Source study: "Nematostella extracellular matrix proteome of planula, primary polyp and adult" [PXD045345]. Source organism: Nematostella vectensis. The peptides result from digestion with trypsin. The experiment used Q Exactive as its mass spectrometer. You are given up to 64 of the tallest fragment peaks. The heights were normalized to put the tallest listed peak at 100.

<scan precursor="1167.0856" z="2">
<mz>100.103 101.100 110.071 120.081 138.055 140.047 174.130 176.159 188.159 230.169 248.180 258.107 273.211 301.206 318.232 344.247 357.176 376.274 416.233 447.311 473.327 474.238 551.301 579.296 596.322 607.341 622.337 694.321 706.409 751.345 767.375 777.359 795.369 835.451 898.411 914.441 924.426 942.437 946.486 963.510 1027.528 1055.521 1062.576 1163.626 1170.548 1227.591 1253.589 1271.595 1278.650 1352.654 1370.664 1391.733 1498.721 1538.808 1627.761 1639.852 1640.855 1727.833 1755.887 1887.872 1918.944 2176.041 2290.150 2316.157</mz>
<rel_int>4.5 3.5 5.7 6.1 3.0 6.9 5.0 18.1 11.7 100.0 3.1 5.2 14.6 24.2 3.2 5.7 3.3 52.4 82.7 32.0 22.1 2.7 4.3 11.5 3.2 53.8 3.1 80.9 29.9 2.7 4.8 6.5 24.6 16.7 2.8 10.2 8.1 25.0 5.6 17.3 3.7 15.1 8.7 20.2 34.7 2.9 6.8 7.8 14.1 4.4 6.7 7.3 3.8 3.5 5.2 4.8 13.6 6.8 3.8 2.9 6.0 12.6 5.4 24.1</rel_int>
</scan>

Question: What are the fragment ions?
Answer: imm(F) = 120.081; tag ion = 230.169; QE internal = 258.107; a1 = 273.211; b1 = 301.206; VQE internal = 357.176; y1 = 376.274; b2 = 416.233; y2 = 447.311; a3 = 551.301; b3 = 579.296; y3 = 607.341; b4 = 694.321; y4 = 706.409; a5 = 767.375; b5-18 = 777.359; b5 = 795.369; y5 = 835.451; a6 = 914.441; b6-18 = 924.426; b6 = 942.437; y6-17 = 946.486; y6 = 963.510; a7 = 1027.528; b7 = 1055.521; y7 = 1062.576; y8 = 1163.626; b8 = 1170.548; b9-18 = 1253.589; b9 = 1271.595; y9 = 1278.650; b10-18 = 1352.654; b10 = 1370.664; y10 = 1391.733; b11 = 1498.721; y11 = 1538.808; b12 = 1627.761; y12 = 1639.852

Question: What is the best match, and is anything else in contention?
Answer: [TMT6plex]-ADYDTFLDTVQEVC[Carbamidomethyl]AK[TMT6plex] [0.99]

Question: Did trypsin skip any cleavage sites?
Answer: The peptide contains none.

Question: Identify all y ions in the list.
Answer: y1, y2, y3, y4, y5, y6, y7, y8, y9, y10, y11 and y12.

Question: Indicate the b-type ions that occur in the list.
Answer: b1, b2, b3, b4, b5, b6, b7, b8, b9, b10, b11 and b12.